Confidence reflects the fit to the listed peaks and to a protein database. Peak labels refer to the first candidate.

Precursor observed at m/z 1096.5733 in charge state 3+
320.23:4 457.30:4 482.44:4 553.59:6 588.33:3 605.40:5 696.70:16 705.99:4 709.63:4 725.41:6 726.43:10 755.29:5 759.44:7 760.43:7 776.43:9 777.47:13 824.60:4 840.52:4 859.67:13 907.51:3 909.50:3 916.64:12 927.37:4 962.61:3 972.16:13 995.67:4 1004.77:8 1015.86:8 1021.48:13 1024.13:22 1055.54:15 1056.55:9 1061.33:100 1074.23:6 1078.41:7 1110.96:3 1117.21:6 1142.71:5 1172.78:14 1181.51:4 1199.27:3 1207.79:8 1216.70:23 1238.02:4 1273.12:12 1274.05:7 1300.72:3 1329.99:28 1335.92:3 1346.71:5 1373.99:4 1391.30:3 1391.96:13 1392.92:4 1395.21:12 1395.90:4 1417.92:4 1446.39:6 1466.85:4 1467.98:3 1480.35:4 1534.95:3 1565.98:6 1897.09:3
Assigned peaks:
1391.96,y14
696.70,y14^2+
859.67,y17^2+
916.64,y18^2+
1024.13,y20^2+
1117.21,y22^2+
1216.70,y24^2+
1273.12,y25^2+
1329.99,y26^2+
1395.21,y27^2+
1480.35,y29^2+
927.37,b9
1055.54,b10
1897.09,b18
1446.39,b28^2+
1021.48,b30^3+
907.51,y18-H2O^2+
1207.79,y24-H2O^2+
725.41,b7-H2O
726.43,b7-NH3
909.50,b9-H2O
1300.72,a13
1056.55,b10 13C
1392.92,y14 13C
Rank 1: DNVGIMILAQSVSQNPNDPHLGHALAVVGNAK[Label:13C(6)15N(2)]
Match confidence: 0.90
Competing matches: n/a
Formula: C135[13C]6H231N41[15N]2O45S
Theoretical neutral mass: 3286.6972 Da
Error: +0.3 ppm
Bonds covered: 13 of 31
Precursor neutral mass: 3286.698 Da

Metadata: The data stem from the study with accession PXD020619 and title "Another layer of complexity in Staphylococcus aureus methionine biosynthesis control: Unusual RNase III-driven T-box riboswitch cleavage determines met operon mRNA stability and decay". Material from Staphylococcus aureus subsp. aureus str. Newman was analysed. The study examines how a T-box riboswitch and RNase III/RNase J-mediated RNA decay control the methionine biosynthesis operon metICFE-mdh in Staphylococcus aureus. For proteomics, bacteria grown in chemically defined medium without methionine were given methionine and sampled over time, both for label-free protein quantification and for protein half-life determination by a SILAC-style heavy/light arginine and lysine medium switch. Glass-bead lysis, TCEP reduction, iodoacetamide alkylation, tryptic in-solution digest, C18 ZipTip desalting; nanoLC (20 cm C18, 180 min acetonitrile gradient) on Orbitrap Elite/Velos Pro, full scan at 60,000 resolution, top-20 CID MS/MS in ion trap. Experimental condition: strain: Newman; material: cells; medium: chemically defined medium without methionine; treatment: methionine addition after methionine deprivation; dose: 10 mM methionine. Protease: trypsin. Fragments were measured at unit resolution, so match them within 0.5 m/z.